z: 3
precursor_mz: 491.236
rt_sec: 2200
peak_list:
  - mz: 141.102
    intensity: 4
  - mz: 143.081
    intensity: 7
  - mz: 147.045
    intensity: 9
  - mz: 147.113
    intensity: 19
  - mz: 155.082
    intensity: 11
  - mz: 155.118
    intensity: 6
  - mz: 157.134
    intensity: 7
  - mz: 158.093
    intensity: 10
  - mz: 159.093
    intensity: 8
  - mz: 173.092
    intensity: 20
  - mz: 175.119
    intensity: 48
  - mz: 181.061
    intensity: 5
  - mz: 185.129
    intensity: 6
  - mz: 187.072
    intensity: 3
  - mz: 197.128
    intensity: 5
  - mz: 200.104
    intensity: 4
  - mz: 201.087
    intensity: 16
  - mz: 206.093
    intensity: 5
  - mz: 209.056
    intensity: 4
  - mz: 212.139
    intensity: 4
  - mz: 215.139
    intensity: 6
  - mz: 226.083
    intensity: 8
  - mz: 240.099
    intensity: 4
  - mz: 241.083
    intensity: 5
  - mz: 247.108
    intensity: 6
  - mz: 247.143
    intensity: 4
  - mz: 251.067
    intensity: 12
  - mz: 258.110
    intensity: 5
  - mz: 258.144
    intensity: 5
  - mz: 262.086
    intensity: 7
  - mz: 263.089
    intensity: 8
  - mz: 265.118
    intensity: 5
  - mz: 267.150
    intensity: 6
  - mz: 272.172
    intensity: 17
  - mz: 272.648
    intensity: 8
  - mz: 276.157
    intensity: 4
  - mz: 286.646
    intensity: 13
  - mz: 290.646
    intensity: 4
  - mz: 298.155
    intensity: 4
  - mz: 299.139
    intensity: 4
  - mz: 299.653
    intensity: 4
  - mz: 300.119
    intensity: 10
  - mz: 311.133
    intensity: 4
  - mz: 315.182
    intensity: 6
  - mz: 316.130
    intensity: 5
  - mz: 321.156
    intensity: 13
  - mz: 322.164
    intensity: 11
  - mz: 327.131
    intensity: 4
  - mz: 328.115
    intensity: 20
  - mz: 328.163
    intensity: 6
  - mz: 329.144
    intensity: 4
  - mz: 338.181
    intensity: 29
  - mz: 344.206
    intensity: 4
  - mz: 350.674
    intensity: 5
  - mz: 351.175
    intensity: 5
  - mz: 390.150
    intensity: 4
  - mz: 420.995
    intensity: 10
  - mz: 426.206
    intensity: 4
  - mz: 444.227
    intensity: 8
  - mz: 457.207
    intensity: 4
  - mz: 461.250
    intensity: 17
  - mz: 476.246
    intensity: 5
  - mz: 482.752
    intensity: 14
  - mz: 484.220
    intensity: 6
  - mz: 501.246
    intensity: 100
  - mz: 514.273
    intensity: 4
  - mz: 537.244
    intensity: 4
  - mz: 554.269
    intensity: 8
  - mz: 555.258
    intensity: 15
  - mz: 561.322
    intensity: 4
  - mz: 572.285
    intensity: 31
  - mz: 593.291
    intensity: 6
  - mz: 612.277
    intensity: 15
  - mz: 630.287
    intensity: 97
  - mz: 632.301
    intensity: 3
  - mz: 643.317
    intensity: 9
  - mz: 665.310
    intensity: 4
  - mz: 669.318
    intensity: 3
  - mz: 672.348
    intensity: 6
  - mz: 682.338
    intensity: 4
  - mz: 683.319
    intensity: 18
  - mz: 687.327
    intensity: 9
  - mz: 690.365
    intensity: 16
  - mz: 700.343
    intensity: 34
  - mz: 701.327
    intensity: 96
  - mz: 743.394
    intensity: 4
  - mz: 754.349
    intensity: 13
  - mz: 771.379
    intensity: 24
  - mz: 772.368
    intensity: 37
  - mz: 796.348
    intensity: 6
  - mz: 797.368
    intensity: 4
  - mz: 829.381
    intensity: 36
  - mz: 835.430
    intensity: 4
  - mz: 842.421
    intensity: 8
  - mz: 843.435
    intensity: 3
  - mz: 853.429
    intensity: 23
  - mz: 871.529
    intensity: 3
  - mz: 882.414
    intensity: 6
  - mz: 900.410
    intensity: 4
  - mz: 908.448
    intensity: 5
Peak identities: 175.12 y1+, 338.18 y2+, 501.25 y3+, 630.29 y4+, 701.33 y5+, 772.37 y6+, 829.38 y7+, 900.41 y8+, 315.18 b2+, 158.09 b2++, 444.23 b3+, 572.29 b4+, 286.65 b4++, 643.32 b5+, 322.16 b5++, 700.34 b6+, 350.67 b6++, 771.38 b7+, 842.42 b8+, 321.16 y2-NH3+, 484.22 y3-NH3+, 612.28 y4-H2O+, 882.41 y8-H2O+, 298.16 b2-NH3+, 426.21 b3-H2O+, 554.27 b4-H2O+, 555.26 b4-NH3+, 682.34 b6-H2O+, 683.32 b6-NH3+, 754.35 b7-NH3+, 672.35 a6+, 143.08 internal AA, 173.09 internal AE-CO, 200.10 internal QA, 201.09 internal AE, 240.10 internal EQ-H2O, 258.11 internal EQ, 311.13 internal EQA-H2O, 316.13 internal WE, 328.16 internal QAGA, 329.14 internal EQA, 159.09 Imm-W
Plausible peptides:
* KWEQAGAAEYYR 0.99
Elemental formula: C67H94N18O20
Explained intensity: 66%
Bond coverage: 10 of 11
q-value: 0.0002
Observed mass: 1470.686 Da
Residues whose order the peaks leave open: K1-W2

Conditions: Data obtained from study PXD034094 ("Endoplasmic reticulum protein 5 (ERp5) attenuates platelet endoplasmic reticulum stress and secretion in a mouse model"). The sample is from Mus musculus. The study asks how loss of the intracellular protein disulphide isomerase ERp5 (Pdia6) affects platelet ER stress and secretion, using mice with a platelet-specific ERp5 knockout (Pf4Cre+/ERp5fl/fl) and wild-type controls. Platelet lysates and thrombin-activated releasates were profiled by label-free proteomics. Sample conditions: genotype: wild type; material: platelet releasate; treatment: thrombin 0.5 U/ml; time: 5 min; sex: male. Proteins were digested with trypsin. Mass spectrometer: Q Exactive HF. Fragmentation method: HCD.